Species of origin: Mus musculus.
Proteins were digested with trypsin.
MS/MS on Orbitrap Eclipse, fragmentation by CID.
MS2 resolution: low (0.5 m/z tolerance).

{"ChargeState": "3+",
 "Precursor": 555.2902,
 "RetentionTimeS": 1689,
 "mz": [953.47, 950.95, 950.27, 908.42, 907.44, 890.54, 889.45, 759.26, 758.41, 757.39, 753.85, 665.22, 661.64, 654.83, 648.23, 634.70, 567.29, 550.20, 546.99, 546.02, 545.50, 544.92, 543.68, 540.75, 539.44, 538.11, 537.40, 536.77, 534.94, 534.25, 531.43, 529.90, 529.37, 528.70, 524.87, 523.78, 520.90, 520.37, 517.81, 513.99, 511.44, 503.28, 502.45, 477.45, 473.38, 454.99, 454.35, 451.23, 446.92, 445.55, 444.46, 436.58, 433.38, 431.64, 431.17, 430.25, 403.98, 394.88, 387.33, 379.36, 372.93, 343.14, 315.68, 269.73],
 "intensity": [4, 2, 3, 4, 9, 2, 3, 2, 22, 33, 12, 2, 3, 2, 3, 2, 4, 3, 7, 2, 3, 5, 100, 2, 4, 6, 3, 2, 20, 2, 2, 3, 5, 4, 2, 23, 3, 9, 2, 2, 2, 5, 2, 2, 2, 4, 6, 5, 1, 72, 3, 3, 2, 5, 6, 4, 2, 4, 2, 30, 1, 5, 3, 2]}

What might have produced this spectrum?
(tmtpro)-QSQGTTPDTTPAR (confident)

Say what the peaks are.
y3 343.14, y7²⁺ 379.36, b1 433.38, b6-H2O²⁺ 445.55, b2 520.37, y7 757.39, b6-H2O 889.45, b6-H2O isotope 890.54, b6 907.44, b6 isotope 908.42